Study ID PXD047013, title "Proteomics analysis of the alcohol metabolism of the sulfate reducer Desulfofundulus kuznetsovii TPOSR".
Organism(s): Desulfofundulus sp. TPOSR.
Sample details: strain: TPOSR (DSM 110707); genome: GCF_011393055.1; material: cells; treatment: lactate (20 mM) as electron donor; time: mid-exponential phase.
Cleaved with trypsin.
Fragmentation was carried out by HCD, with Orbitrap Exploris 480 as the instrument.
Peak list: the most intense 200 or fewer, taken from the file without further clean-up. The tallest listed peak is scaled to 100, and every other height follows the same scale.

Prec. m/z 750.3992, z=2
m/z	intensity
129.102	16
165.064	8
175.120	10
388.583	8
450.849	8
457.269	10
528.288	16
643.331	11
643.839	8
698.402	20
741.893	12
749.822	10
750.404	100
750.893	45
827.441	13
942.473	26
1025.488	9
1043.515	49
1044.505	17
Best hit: LTNKTDEAVANPAR [0.99]
Modified residues: none
Elemental formula: C62H106N20O23
Calculated mass: 1498.7740 Da
Precursor error: +6.6 ppm
Share of listed intensity explained: 44%
Bonds covered: 7 of 13
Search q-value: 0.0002
Source protein: Adenine-specific DNA methylase, contains a Zn-ribbon domain (SAMN02745219_00716, A0A1M6CPJ4)
Location: 712-725
Precursor neutral mass: 1498.784 Da
Stretches of unproven order: L1-T2, N3-K4, A8-V9, A10-A13
What each peak is: y10 = 1043.515 | y9 = 942.473 | y7 = 698.402 | y5 = 528.288 | y8 = 827.441 | precursor-NH3 2+ = 741.893 | y12 2+ = 643.331 | y1 = 175.120 | y10-H2O = 1025.488 | y12 2+ iso1 = 643.839